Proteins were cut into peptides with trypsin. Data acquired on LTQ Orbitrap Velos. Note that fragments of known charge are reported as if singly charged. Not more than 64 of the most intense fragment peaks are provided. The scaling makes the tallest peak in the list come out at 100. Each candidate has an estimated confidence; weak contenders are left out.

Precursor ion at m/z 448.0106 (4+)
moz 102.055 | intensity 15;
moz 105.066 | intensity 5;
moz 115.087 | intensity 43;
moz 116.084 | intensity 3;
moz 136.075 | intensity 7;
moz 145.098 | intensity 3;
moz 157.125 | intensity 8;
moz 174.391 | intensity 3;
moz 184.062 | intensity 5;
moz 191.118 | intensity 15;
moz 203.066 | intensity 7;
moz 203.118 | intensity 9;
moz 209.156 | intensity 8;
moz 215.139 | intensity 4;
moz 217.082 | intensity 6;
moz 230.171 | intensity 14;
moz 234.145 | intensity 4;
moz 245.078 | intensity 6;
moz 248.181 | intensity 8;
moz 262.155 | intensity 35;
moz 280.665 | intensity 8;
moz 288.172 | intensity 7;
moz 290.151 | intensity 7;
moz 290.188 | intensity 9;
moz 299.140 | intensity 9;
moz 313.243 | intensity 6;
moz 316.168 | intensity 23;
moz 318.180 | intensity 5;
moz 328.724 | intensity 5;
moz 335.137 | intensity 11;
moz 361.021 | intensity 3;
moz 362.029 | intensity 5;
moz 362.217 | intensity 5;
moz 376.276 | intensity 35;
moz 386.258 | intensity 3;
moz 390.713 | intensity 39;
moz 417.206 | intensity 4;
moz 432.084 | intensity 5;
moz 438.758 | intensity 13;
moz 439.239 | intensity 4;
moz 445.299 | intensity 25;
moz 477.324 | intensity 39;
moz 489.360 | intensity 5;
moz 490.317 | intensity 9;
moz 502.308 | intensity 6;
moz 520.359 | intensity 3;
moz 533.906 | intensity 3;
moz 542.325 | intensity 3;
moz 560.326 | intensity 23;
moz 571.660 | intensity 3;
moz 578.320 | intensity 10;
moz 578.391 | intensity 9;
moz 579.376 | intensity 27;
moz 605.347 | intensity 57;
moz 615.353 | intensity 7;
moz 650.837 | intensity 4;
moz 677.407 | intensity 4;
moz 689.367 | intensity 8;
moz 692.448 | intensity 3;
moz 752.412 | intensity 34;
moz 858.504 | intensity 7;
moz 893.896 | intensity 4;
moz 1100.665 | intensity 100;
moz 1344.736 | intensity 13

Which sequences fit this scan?
#1 SK[TMT6plex]DEPQRETLK[TMT6plex] - confident

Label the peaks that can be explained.
  376.28 y1+ +K[TMT6plex]
  489.36 y2+ +L
  502.31 y6++
  1100.67 y7+ +P
  615.35 y8++ +E
  1344.74 y9+ +D
  445.30 b2+ +SK[TMT6plex]
  560.33 b3+ +D
  280.67 b3++
  689.37 b4+ +E
  650.84 b9++
  542.33 y7-NH3++
  102.06 imm. E
  230.17 intact tag